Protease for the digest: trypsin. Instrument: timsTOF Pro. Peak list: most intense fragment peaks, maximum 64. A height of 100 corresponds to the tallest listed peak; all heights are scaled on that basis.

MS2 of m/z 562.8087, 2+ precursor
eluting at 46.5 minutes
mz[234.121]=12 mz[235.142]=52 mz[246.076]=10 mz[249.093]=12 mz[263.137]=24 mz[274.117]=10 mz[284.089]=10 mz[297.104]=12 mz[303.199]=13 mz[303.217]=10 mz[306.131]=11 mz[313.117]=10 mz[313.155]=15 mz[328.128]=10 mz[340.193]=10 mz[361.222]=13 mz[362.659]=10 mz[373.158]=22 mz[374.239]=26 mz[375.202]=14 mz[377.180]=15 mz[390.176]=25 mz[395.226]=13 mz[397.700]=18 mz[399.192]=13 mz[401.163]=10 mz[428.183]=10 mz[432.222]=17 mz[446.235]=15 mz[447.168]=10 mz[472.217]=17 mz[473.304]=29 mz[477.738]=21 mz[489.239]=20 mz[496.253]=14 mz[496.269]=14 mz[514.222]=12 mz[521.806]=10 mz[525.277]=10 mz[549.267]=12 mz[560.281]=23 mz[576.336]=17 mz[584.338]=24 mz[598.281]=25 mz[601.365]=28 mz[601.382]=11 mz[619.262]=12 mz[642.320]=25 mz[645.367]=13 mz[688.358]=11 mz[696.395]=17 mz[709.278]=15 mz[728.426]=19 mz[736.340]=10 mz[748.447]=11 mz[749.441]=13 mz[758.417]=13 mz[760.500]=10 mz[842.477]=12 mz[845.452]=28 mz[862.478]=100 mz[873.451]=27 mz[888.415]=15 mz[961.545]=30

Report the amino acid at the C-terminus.
K = lysine.

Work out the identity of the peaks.
235.14 is a2, 263.14 is b2, 303.20 is y3, 374.24 is y4, 375.20 is int. FQV, 377.18 is b3, 390.18 is int. NFQ, 446.24 is int. FQVA, 473.30 is y5, 584.34 is y6-NH3, 601.37 is y6, 748.45 is y7, 845.45 is y8-NH3, 862.48 is y8, 961.55 is y9

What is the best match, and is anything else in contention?
1. YVNFQVAVGK | confident

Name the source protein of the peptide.
Protein Z, vitamin K-dependent plasma glycoprotein a (LOC110511683, A0A8C7T3B6, Oncorhynchus mykiss), residues 249 to 258; the same sequence is also encoded elsewhere (other genes: 3).